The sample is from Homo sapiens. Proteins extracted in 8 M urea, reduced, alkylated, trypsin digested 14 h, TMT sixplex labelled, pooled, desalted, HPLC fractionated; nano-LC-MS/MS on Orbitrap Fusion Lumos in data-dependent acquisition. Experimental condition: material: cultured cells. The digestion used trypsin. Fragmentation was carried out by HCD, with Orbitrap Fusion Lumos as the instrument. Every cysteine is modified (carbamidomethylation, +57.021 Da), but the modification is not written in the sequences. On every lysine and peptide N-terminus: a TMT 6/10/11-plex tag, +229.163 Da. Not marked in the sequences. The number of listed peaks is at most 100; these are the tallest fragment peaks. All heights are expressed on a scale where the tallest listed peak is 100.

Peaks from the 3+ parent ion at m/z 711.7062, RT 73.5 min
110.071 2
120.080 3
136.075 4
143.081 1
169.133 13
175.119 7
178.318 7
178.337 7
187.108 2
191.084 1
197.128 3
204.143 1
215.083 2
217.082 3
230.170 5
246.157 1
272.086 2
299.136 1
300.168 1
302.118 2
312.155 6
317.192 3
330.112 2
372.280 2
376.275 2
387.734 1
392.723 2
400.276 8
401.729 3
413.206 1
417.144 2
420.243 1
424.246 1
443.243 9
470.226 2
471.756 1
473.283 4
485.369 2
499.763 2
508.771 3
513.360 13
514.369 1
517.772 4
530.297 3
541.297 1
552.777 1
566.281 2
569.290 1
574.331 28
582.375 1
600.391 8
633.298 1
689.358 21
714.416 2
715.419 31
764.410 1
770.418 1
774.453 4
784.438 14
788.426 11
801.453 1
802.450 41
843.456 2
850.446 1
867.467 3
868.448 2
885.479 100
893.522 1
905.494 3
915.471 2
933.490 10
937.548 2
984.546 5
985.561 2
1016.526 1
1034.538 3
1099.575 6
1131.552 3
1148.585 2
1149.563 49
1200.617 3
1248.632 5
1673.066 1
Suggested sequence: GLLSDSMTDVPVDTGVAAR (confident)
Modified residues: only the fixed ones | Chemical formula: C87[13C]4H154N23[15N]O32S | Share of listed intensity explained: 83% | Cleavages seen: 16 of 18 | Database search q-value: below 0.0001 | Protein: Tumor protein D54 (TPD52L2, O43399) | Residues: 16-34 | Organism: Homo sapiens | Measured neutral mass: 2132.097 Da | Order not fixed by the main ion series: G1-L2, G15-V16
Ions assigned:
mz,ion
143.081,int. AA
169.133,int. VP-CO
175.119,y1
197.128,int. VP
217.082,int. TD
230.170,tag ion
246.157,y2
300.168,y3-NH3
312.155,int. DVP
317.192,y3
372.280,a2
400.276,b2
413.206,int. TDVP
443.243,y9++
470.226,int. PVDTG
473.283,y5
485.369,a3
513.360,b3
569.290,int. PVDTGV
574.331,y6
582.375,b4-H2O
600.391,b4
689.358,y7
715.419,b5
770.418,y8-H2O
774.453,a6
784.438,b6-H2O
788.426,y8
802.450,b6
867.467,y9-H2O
868.448,y9-NH3
885.479,y9
905.494,a7
933.490,b7
984.546,y10
1016.526,b8-H2O
1034.538,b8
1099.575,y11
1131.552,b9-H2O
1149.563,b9
1200.617,y12
1248.632,b10